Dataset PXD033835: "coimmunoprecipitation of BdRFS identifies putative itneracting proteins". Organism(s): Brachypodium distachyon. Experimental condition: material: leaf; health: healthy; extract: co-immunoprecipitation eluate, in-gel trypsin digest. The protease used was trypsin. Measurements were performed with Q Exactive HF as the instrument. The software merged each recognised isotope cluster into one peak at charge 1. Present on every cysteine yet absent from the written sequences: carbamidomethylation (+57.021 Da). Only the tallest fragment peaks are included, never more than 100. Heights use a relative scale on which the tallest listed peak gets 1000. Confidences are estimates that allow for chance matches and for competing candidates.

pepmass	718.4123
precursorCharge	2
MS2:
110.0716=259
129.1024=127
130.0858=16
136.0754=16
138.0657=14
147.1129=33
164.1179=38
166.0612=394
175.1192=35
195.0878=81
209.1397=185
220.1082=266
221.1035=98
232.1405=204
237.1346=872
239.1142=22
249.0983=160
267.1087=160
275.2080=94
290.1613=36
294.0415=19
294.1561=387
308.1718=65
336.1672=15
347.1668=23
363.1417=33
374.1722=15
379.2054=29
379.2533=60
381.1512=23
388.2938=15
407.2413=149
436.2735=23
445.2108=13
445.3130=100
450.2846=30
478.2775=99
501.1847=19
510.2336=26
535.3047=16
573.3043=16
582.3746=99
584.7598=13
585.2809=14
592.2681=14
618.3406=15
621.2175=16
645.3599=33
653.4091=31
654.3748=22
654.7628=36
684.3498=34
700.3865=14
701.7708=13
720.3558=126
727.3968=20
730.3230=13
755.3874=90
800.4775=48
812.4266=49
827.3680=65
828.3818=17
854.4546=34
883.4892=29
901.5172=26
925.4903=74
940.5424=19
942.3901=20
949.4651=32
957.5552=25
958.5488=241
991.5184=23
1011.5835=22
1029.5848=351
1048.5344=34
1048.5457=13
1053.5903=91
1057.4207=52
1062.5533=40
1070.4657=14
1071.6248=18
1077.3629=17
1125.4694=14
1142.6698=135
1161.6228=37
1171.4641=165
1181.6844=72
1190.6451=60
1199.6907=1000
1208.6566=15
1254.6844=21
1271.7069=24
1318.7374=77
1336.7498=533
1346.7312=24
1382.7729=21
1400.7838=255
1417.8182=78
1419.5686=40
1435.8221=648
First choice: VHGLAGTFAHGLKK
Match confidence: 0.99
Modified residues: none
Calculated monoisotopic mass: 1434.8096 Da
Precursor error: +0.3 ppm
Share of listed intensity explained: 63%
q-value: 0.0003
Protein's organism: Brachypodium distachyon
Precursor neutral mass: 1434.810 Da
Interpreted peaks: imm. H (110.0716); y1-H2O (129.1024); y1-NH3 (130.0858); y1 (147.1129); internal HG (195.0878); a2 (209.1397); b2 (237.1346); y2 (275.2080); b3 (294.1561); internal HGL (308.1718); y3 (388.2938); b4 (407.2413); y4 (445.3130); a5 (450.2846); b5 (478.2775); b6 (535.3047); y5 (582.3746); b7-H2O (618.3406); b13²⁺ (645.3599); y6 (653.4091); y7 (800.4775); b9 (854.4546); y9-H2O (940.5424); y9 (958.5488); b10 (991.5184); y10-H2O (1011.5835); y10 (1029.5848); b11 (1048.5344); y11 (1142.6698); b12 (1161.6228); y12-H2O (1181.6844); y12 (1199.6907); b13-H2O (1271.7069); y13-H2O (1318.7374); y13 (1336.7498); precursor (1435.8221)